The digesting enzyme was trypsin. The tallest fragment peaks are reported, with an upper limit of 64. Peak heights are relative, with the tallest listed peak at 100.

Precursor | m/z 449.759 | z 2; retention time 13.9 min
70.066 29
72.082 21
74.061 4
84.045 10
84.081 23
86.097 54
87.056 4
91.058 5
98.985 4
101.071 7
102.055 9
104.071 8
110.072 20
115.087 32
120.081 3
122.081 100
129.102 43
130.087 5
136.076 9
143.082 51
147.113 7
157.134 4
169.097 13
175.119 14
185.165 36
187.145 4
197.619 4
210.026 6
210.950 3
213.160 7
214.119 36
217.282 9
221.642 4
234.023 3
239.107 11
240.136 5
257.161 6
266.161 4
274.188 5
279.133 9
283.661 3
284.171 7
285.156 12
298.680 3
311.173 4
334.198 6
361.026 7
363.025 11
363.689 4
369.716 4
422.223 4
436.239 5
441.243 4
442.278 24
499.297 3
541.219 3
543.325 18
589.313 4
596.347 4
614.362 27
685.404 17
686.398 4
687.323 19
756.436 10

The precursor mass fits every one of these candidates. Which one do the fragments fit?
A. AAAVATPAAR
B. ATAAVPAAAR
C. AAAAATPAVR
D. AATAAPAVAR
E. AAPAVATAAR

It is C, AAAAATPAVR. Matched b and y ion counts: 5 for A, 1 for B, 10 for C, 4 for D and 5 for E.

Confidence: 0.99
Labelled peaks:
immonium P 70.066
immonium V 72.082
immonium T 74.061
a(2) 115.087
b(2) 143.082
y(1) 175.119
b(3) 214.119
y(2)-NH3 257.161
y(2) 274.188
b(4) 285.156
y(6)-H2O^2 298.680
y(7)-H2O^2 334.198
y(8)-H2O^2 369.716
parent-NH3^2 441.243
y(4) 442.278
y(5) 543.325
y(6)-H2O 596.347
y(6) 614.362
y(7) 685.404
y(8) 756.436